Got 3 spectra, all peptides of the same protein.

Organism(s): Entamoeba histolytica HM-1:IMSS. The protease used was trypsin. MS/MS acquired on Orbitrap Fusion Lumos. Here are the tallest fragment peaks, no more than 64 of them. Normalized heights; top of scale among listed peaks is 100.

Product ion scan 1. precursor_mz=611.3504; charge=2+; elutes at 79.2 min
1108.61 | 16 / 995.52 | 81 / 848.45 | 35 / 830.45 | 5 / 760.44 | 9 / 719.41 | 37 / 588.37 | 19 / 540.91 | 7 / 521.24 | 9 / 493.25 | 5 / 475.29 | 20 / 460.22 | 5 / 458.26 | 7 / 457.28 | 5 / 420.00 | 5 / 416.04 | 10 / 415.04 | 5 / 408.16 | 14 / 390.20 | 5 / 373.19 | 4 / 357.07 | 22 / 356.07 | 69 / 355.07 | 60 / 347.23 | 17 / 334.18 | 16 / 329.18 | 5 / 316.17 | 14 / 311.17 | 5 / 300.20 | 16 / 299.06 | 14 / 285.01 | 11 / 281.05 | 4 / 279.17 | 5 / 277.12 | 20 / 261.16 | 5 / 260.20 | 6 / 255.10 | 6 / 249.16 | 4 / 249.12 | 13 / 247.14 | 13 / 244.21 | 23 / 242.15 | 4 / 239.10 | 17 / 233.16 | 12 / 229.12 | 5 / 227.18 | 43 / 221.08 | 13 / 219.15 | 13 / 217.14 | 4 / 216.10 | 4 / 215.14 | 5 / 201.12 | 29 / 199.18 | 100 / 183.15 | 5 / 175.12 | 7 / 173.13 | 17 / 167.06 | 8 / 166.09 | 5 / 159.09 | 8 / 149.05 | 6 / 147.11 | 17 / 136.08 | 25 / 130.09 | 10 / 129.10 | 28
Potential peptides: {"ILFEMIQSLK": 0.99}
Explained peaks:
* 147.11 = y(1)
* 260.20 = y(2)
* 347.23 = y(3)
* 475.29 = y(4)
* 588.37 = y(5)
* 719.41 = y(6)
* 848.45 = y(7)
* 995.52 = y(8)
* 1108.61 = y(9)
* 227.18 = b(2)
* 129.10 = y(1)-H2O
* 130.09 = y(1)-NH3
* 457.28 = y(4)-H2O
* 458.26 = y(4)-NH3
* 830.45 = y(7)-H2O
* 199.18 = a(2)
* 173.13 = SL-CO internal
* 201.12 = SL internal
* 216.10 = QS internal
* 233.16 = LF-CO internal
* 242.15 = IQ internal
* 249.12 = FE-CO internal
* 261.16 = LF internal
* 277.12 = FE internal
* 311.17 = IQS-H2O internal
* 329.18 = IQS internal
* 373.19 = MIQ internal
* 390.20 = LFE internal
* 408.16 = FEM internal
* 460.22 = MIQS internal
* 521.24 = LFEM internal

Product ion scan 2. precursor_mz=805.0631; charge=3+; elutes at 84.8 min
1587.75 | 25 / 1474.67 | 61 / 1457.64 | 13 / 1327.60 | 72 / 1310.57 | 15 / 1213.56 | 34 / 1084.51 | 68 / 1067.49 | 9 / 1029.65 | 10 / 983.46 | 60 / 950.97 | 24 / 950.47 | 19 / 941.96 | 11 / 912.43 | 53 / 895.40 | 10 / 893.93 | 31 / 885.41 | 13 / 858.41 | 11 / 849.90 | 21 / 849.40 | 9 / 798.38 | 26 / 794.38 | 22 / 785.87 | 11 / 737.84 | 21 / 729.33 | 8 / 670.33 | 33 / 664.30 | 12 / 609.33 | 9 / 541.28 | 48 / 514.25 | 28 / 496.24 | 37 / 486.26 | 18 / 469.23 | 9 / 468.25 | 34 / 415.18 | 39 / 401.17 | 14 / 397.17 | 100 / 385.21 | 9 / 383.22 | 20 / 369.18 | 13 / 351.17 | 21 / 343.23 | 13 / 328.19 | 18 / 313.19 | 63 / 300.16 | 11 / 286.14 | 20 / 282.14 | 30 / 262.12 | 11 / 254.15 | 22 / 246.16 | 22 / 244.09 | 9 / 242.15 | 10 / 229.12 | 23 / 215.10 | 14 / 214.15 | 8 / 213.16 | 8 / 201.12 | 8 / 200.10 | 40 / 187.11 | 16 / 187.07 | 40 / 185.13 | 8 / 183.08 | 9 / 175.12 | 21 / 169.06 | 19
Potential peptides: {"EGLDVIAQLFNETANQEGTHAR": 0.99}
Explained peaks:
* 175.12 = y(1)
* 246.16 = y(2)
* 383.22 = y(3)
* 541.28 = y(5)
* 670.33 = y(6)
* 798.38 = y(7)
* 912.43 = y(8)
* 983.46 = y(9)
* 1084.51 = y(10)
* 1213.56 = y(11)
* 1327.60 = y(12)
* 664.30 = y(12)^2
* 1474.67 = y(13)
* 737.84 = y(13)^2
* 1587.75 = y(14)
* 794.38 = y(14)^2
* 858.41 = y(15)^2
* 893.93 = y(16)^2
* 950.47 = y(17)^2
* 187.07 = b(2)
* 300.16 = b(3)
* 415.18 = b(4)
* 514.25 = b(5)
* 895.40 = y(8)-NH3
* 1067.49 = y(10)-NH3
* 1310.57 = y(12)-NH3
* 1457.64 = y(13)-NH3
* 785.87 = y(14)-NH3^2
* 849.40 = y(15)-H2O^2
* 849.90 = y(15)-NH3^2
* 885.41 = y(16)-NH3^2
* 941.96 = y(17)-NH3^2
* 169.06 = b(2)-H2O
* 282.14 = b(3)-H2O
* 397.17 = b(4)-H2O
* 496.24 = b(5)-H2O
* 609.33 = b(6)-H2O
* 486.26 = a(5)
* 185.13 = IA internal
* 187.11 = DV-CO internal
* 200.10 = AQ internal
* 201.12 = LD-CO internal
* 213.16 = VI internal
* 214.15 = QL-CO internal
* 215.10 = DV internal
* 229.12 = LD internal
* 242.15 = QL internal
* 244.09 = NE internal
* 262.12 = FN internal
* 286.14 = GLD internal
* 313.19 = IAQ internal
* 328.19 = LDV internal
* 385.21 = GLDV internal
* 950.97 = y(17)^2+i

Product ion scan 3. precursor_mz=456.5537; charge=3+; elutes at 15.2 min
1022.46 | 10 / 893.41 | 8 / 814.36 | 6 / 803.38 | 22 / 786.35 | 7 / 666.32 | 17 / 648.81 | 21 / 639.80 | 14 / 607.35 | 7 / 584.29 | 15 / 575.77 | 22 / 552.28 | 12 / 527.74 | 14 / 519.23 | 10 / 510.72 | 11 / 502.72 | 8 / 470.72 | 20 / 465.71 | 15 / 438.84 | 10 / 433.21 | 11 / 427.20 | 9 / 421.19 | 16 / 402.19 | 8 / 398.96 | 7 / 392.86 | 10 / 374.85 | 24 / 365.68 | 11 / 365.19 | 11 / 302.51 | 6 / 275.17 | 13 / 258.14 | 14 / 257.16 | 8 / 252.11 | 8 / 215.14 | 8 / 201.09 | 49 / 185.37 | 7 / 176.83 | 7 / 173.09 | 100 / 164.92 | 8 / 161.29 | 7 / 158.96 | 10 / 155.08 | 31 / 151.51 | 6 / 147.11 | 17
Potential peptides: {"AELNHHNNYQK": 0.99}
Explained peaks:
* 147.11 = y(1)
* 275.17 = y(2)
* 552.28 = y(4)
* 666.32 = y(5)
* 803.38 = y(6)
* 402.19 = y(6)^2
* 470.72 = y(7)^2
* 527.74 = y(8)^2
* 584.29 = y(9)^2
* 648.81 = y(10)^2
* 201.09 = b(2)
* 465.71 = b(8)^2
* 257.16 = y(2)-H2O
* 258.14 = y(2)-NH3
* 786.35 = y(6)-NH3
* 519.23 = y(8)-NH3^2
* 575.77 = y(9)-NH3^2
* 639.80 = y(10)-H2O^2
* 173.09 = a(2)
* 252.11 = NH internal
* 365.19 = LNH internal

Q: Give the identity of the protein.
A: Rubrerythrin, putative (EHI_134810, C4M030).

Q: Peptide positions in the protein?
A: EGLDVIAQLFNETANQEGTHAR (31-52), ILFEMIQSLK (53-62), AELNHHNNYQK (126-136).

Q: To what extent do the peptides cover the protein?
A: 43 of 189 residues; coverage 23%.